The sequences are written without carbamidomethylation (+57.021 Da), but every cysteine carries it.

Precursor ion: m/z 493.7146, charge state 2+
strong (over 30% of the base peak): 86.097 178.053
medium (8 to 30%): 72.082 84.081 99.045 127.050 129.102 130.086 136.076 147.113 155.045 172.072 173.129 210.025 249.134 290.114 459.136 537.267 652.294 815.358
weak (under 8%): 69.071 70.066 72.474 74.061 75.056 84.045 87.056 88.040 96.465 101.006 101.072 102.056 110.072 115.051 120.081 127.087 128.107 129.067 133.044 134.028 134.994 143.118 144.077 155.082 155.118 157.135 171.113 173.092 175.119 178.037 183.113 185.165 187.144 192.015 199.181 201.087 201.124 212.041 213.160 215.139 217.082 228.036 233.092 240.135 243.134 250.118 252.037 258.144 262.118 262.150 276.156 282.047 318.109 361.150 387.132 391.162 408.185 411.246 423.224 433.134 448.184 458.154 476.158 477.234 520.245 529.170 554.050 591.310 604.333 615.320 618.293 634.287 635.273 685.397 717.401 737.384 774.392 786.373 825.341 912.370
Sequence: GNYDNFEK
Probability: 0.99
PTMs: none
Chemical formula: C43H59N11O16
Precursor error: +0.5 ppm
Share of listed intensity explained: 37%
Bond coverage: 6 of 7
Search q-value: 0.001
Residues whose order the peaks leave open: G1-N2
Peak labels: y1 +K at 147.113, y2 +E at 276.156, y3 +F at 423.224, y4 +N at 537.267, y5 +D at 652.294, y6 +Y at 815.358, y6++ at 408.185, b2 +GN at 172.072, y1-H2O at 129.102, y1-NH3 at 130.086, y2-H2O at 258.144, y4-NH3 at 520.245, y5-H2O at 634.287, y5-NH3 at 635.273, y7-NH3 at 912.370, b2-NH3 at 155.045, b3-NH3 at 318.109, b4-NH3 at 433.134, a2 at 144.077, int. NFE at 391.162, immonium E-H2O at 84.045, immonium K-NH3 at 84.081, immonium N at 87.056, immonium D at 88.040, immonium E at 102.056, immonium F at 120.081, immonium Y at 136.076

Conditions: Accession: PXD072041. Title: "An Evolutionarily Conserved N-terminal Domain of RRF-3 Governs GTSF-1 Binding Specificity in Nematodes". Species listed for the study: Caenorhabditis briggsae and Pristionchus pacificus. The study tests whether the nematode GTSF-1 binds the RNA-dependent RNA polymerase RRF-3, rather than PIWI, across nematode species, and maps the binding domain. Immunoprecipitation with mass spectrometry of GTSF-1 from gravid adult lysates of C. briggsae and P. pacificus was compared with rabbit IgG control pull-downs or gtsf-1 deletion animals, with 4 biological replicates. Enzymatic digestion was performed using trypsin. Acquired on Q Exactive Plus with HCD.